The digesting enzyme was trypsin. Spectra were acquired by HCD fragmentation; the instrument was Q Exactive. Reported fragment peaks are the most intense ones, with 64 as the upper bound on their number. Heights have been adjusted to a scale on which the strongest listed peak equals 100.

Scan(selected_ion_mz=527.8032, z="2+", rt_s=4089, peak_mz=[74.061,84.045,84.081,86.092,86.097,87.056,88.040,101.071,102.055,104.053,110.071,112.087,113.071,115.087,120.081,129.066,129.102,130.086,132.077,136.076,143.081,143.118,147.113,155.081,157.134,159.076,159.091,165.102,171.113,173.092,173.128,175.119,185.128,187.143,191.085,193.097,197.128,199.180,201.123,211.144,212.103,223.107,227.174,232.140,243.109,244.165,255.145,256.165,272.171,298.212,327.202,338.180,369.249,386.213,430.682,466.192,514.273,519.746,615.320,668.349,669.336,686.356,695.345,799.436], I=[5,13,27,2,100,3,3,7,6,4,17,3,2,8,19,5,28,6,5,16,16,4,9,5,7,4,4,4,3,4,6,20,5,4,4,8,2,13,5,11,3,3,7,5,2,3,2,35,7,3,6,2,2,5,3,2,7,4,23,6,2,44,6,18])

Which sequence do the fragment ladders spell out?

From precursor m/z 527.8032 and charge 2+, the neutral mass comes to 1053.592 Da.

Starting from water plus a proton (19.018), the y series reads from the C-terminus:
y1 175.119: +156.101 = R
y2 272.171: +97.052 = P
y3 386.213: +114.042 = N
y4 514.273: +128.060 = Q
y5 615.320: +101.047 = T
y6 686.356: +71.036 = A
y7 799.436: +113.080 = L/I
From the end of the y ladder to the whole peptide (MH+): 255.16 = possibly R + V

The b series goes from the N-terminus, and its starting value is a proton (1.007):
b2 143.081: +142.074 = possibly A + A
b3 256.165: +113.084 = L/I
b4 369.249: +113.084 = L/I

From these steps alone: [142.074 Da]LLATQNPR. L is written for L/I.

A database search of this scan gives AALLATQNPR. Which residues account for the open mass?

AA accounts for the 142.074 gap (calc. 142.074).
Total: 1053.593 Da calculated, 1053.592 Da from the precursor.

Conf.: 0.99
Labelled peaks:
* 86.10 = imm L/I
* 686.36 = y6
* 256.17 = b3
* 615.32 = y5
* 175.12 = y1
* 799.44 = y7
* 143.08 = b2
* 199.18 = int. LL-CO
* 84.05 = imm Q-NH3
* 115.09 = a2
* 514.27 = y4
* 227.17 = int. LL
* 272.17 = y2
* 157.13 = int. AL-CO
* 101.07 = imm Q
* 668.35 = y6-H2O
* 185.13 = int. AL
* 386.21 = y3
* 155.08 = int. AT-H2O
* 74.06 = imm T
* 173.09 = int. AT
* 212.10 = int. NP
* 87.06 = imm N
* 298.21 = int. ALL
* 112.09 = imm R-NH3
* 255.15 = y2-NH3
* 369.25 = b4
* 243.11 = int. QN
* 669.34 = y6-NH3